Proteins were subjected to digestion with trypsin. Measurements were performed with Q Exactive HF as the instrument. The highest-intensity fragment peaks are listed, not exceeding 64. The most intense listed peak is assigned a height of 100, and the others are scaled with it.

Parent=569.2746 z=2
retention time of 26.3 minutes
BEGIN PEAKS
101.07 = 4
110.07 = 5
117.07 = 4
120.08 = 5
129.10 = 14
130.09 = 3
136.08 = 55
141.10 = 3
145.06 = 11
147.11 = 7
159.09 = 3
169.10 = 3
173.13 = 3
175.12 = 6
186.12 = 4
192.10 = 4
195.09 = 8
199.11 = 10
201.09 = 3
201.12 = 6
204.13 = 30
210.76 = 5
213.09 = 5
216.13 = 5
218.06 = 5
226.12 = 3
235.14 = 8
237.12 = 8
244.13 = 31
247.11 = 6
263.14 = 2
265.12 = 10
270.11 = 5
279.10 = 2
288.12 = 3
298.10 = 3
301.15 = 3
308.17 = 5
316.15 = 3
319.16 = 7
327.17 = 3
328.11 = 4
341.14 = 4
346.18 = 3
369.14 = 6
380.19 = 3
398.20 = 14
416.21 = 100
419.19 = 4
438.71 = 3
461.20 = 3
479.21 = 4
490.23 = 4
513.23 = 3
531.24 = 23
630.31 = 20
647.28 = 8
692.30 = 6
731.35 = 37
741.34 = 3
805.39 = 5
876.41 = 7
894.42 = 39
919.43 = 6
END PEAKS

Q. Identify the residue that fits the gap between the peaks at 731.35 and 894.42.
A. Here the gap is 163.07, a match for tyrosine (Y) with its residue mass of 163.06.

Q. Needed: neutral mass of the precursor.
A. 1136.535 Da, i.e. (m/z − 1.00728) × 2.

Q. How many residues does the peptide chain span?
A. Residue count: 11.

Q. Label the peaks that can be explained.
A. a2 = 117.07; y1-H2O = 129.10; y1-NH3 = 130.09; Y immonium = 136.08; b2 = 145.06; y1 = 147.11; int. TV-CO = 173.13; y2-H2O = 186.12; int. TV = 201.12; y2 = 204.13; int. DP = 213.09; a3 = 216.13; b3-H2O = 226.12; int. VY-CO = 235.14; int. YT-CO = 237.12; b3 = 244.13; int. YT-H2O = 247.11; int. VY = 263.14; int. YT = 265.12; int. PDG = 270.11; y3-H2O = 301.15; int. TVD = 316.15; y3 = 319.16; int. DPD = 328.11; y4-H2O = 398.20; y4 = 416.21; y8-H2O²⁺ = 438.71; int. YTVD = 479.21; b5-H2O = 490.23; y5-H2O = 513.23; y5 = 531.24; y6 = 630.31; y7 = 731.35; y8-H2O = 876.41; y8 = 894.42

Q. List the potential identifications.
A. SGVYTVDPDGK
Estimated probability: 99%

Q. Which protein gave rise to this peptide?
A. Ryncolin-1-like (LOC116301095, A0A6P8IGV4, Actinia tenebrosa), residues 90 to 100 (other genes whose proteins hold it: 2).

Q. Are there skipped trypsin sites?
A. Count: 0.